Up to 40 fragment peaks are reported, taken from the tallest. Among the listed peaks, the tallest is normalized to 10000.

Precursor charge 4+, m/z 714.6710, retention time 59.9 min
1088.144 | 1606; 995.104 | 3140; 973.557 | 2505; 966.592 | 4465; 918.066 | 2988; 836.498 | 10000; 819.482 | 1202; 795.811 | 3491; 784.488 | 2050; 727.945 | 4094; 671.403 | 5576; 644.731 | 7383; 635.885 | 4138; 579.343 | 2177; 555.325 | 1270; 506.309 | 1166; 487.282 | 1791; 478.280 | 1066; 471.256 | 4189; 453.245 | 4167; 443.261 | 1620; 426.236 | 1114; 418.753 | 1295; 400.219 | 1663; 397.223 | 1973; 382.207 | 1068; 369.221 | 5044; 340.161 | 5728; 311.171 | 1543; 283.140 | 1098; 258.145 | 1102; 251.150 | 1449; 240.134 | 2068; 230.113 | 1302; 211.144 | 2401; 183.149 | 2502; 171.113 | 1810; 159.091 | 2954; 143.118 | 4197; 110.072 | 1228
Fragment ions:
- 110.072: H immonium
- 143.118: a2
- 159.091: W immonium
- 171.113: b2
- 183.149: int(PL-CO)
- 211.144: int(PL)
- 230.113: int(SAA)
- 240.134: b3-H2O
- 251.150: int(LH)
- 258.145: b3
- 311.171: b4-H2O
- 369.221: y3
- 382.207: b5-H2O
- 397.223: int(PLW)
- 400.219: b5
- 418.753: y8++
- 443.261: a6
- 453.245: b6-H2O
- 471.256: b6
- 478.280: y9-H2O++
- 487.282: y9++
- 555.325: y5
- 579.343: y11++
- 635.885: y12++
- 644.731: y19+++
- 671.403: y13++
- 727.945: y14++
- 784.488: y15++
- 795.811: y23+++
- 819.482: y24+++
- 836.498: y8
- 918.066: y18++
- 966.592: y19++
- 973.557: y9
- 995.104: y20++
- 1088.144: y21++
Best candidate: GLSAAAPLWGPPGLLLAIALHPALSVPPR
P(correct): 99%
Alternatives: none found
Modified residues: none; Molecular formula: C136H219N35O32; Mass error: -1.3 ppm; Protein: FAD-dependent oxidoreductase domain-containing protein 2 (FOXRED2, Q8IWF2); Location: 2-30; Protein's organism: Homo sapiens; Measured neutral mass: 2854.655 Da

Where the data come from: The biological source of the sample is Homo sapiens. Proteolysis: trypsin. MS/MS fragmentation: HCD.